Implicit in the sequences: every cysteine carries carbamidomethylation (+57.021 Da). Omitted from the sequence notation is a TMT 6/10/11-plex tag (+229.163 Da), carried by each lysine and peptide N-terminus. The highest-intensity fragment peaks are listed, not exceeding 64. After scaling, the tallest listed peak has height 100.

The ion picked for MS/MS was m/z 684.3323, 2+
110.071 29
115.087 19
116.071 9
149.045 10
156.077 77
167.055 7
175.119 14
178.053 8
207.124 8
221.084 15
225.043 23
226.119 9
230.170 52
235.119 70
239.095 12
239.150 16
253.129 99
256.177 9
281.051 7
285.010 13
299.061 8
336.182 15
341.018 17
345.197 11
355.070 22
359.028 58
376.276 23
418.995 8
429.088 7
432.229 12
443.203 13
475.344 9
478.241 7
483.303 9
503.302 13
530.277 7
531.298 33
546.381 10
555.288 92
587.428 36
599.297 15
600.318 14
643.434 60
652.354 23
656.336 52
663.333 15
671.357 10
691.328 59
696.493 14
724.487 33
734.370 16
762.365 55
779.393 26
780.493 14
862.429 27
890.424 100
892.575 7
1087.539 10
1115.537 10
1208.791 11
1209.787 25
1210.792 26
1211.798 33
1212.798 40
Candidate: DSVCAQPQPH - 99%
Chemical formula: C54[13C]4H91N16[15N]O19S | Theoretical neutral mass: 1366.6502 Da | Precursor error: -0.1 ppm | Share of listed intensity explained: 43% | Protein match: 60 kDa lysophospholipase (Aspg, A0JNU3) | Location: 555-564 | Protein's organism: Mus musculus
What each peak is:
110.071 29 imm(H)
115.087 19 unassigned
116.071 9 unassigned
149.045 10 unassigned
156.077 77 y1
167.055 7 unassigned
175.119 14 unassigned
178.053 8 unassigned
207.124 8 unassigned
221.084 15 unassigned
225.043 23 unassigned
226.119 9 unassigned
230.170 52 whole tag
235.119 70 y2-H2O
239.095 12 unassigned
239.150 16 unassigned
253.129 99 y2
256.177 9 unassigned
281.051 7 unassigned
285.010 13 unassigned
299.061 8 unassigned
336.182 15 unassigned
341.018 17 unassigned
345.197 11 b1
355.070 22 unassigned
359.028 58 unassigned
376.276 23 unassigned
418.995 8 unassigned
429.088 7 unassigned
432.229 12 b2
443.203 13 unassigned
475.344 9 unassigned
478.241 7 y4
483.303 9 unassigned
503.302 13 a3
530.277 7 unassigned
531.298 33 b3
546.381 10 unassigned
555.288 92 unassigned
587.428 36 unassigned
599.297 15 unassigned
600.318 14 unassigned
643.434 60 unassigned
652.354 23 unassigned
656.336 52 unassigned
663.333 15 a4
671.357 10 unassigned
691.328 59 b4
696.493 14 unassigned
724.487 33 unassigned
734.370 16 a5
762.365 55 b5
779.393 26 unassigned
780.493 14 unassigned
862.429 27 a6
890.424 100 b6
892.575 7 unassigned
1087.539 10 a8
1115.537 10 b8
1208.791 11 unassigned
1209.787 25 unassigned
1210.792 26 unassigned
1211.798 33 unassigned
1212.798 40 unassigned

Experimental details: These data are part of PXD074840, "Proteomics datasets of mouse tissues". In terms of species, the sample is from Mus musculus. Recorded for this sample: strain: C57BL/6N; sex: male and female mixed in TMT set. Proteolytic enzyme: trypsin. Fragmentation: HCD; instrument: Orbitrap Exploris 240.